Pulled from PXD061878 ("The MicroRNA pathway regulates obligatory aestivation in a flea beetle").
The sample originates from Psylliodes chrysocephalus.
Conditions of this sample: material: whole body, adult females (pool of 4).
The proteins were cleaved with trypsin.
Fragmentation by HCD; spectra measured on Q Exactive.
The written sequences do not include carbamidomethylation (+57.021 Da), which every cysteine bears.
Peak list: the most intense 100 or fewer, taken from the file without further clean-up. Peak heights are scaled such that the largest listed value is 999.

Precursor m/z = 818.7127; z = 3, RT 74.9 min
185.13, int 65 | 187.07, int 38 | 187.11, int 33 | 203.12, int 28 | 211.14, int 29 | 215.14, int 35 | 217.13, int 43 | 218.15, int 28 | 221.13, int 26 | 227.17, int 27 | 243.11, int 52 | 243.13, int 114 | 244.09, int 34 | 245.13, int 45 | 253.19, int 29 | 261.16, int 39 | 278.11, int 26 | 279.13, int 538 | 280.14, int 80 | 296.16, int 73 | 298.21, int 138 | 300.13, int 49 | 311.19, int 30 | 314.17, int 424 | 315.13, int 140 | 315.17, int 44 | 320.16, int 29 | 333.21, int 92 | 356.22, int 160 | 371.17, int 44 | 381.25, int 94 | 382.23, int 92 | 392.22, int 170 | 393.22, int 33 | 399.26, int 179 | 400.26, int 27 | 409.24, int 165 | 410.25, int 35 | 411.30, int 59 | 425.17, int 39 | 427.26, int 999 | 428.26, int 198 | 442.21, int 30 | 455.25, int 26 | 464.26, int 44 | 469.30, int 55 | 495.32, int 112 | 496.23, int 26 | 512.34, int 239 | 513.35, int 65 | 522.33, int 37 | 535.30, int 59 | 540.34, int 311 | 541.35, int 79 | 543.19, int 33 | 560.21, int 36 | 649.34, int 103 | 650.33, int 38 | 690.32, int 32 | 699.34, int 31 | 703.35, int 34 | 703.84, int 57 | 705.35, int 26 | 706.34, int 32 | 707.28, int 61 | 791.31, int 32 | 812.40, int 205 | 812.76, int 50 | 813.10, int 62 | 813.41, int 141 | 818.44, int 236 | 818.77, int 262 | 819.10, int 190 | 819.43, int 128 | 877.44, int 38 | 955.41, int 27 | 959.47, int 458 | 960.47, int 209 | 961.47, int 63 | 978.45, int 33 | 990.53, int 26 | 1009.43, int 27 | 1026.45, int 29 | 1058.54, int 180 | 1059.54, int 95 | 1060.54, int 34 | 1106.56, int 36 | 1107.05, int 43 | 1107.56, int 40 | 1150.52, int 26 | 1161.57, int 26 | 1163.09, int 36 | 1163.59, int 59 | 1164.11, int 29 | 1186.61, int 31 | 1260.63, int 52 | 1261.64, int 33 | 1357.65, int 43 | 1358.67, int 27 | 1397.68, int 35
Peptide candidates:
1. ADQMNFTFAAGNQVFYNAMSVK: 99%
Molecular formula: C109H160N28O33S2; Monoisotopic mass: 2453.1144 Da; Precursor mass error: +0.8 ppm; Matched intensity: 26%; Backbone bonds with an ion: 15 of 21; Protein: ATP synthase F(1) complex subunit delta, mitochondrial (PSYICH_LOCUS3320, A0A9P0CQA7); Measured neutral mass: 2453.116 Da; Order taken from the database: A1-D2, M4-N5, T7-F8, G11-N12, S20-K22
Peaks accounted for:
m/z 187.07: b2
m/z 243.11: internal-AGN
m/z 300.13: internal-GNQ
m/z 315.13: b3
m/z 320.16: internal-TFA
m/z 333.21: y3
m/z 371.17: internal-AGNQ
m/z 464.26: y4
m/z 535.30: y5
m/z 543.19: b5-NH3
m/z 560.21: b5
m/z 649.34: y6
m/z 650.33: y6 M+1
m/z 706.34: y13-NH3++
m/z 707.28: b6
m/z 791.31: b7-NH3
m/z 812.40: y7
m/z 813.41: y7 M+1
m/z 955.41: b8
m/z 959.47: y8
m/z 960.47: y8 M+1
m/z 961.47: y8 M+2
m/z 1009.43: b9-NH3
m/z 1026.45: b9
m/z 1058.54: y9
m/z 1059.54: y9 M+1
m/z 1060.54: y9 M+2
m/z 1186.61: y10
m/z 1357.65: y12